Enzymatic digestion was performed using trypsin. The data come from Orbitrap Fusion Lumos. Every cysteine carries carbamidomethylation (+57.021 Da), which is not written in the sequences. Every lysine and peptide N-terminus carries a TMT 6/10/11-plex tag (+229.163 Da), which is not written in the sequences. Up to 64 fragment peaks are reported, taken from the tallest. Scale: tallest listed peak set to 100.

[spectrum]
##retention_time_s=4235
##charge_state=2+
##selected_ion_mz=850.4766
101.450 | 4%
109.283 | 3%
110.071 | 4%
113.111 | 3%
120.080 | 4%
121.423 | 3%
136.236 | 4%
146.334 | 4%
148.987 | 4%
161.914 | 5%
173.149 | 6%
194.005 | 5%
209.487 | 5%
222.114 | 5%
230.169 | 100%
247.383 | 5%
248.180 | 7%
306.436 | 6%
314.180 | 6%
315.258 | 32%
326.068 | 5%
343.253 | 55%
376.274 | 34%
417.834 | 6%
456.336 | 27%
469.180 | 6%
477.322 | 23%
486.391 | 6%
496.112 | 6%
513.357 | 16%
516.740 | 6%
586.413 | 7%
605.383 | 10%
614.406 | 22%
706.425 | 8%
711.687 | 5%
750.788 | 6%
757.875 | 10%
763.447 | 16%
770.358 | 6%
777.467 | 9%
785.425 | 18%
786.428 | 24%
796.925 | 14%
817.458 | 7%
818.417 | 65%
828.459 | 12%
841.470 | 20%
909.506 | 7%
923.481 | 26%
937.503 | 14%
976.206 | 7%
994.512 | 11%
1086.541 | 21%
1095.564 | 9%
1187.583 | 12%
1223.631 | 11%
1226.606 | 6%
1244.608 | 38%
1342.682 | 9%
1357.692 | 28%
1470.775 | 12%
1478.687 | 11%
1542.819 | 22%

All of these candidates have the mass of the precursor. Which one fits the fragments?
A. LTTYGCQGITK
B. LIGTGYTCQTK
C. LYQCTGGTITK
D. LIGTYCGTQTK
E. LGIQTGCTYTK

Candidate D, LIGTYCGTQTK. b and y ion matches: 5 for A, 13 for B, 5 for C, 19 for D and 7 for E.

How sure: 0.99
Interpreted peaks:
| m/z | ion |
|---|---|
| 376.274 | y1 |
| 477.322 | y2 |
| 605.383 | y3 |
| 706.425 | y4 |
| 763.447 | y5 |
| 923.481 | y6 |
| 1086.541 | y7 |
| 1187.583 | y8 |
| 1244.608 | y9 |
| 1357.692 | y10 |
| 343.253 | b1 |
| 456.336 | b2 |
| 513.357 | b3 |
| 614.406 | b4 |
| 777.467 | b5 |
| 937.503 | b6 |
| 994.512 | b7 |
| 1095.564 | b8 |
| 1223.631 | b9 |
| 1226.606 | y9-H2O |
| 315.258 | a1 |
| 586.413 | a4 |
| 909.506 | a6 |
| 841.470 | precursor-H2O²⁺ |
| 230.169 | whole tag |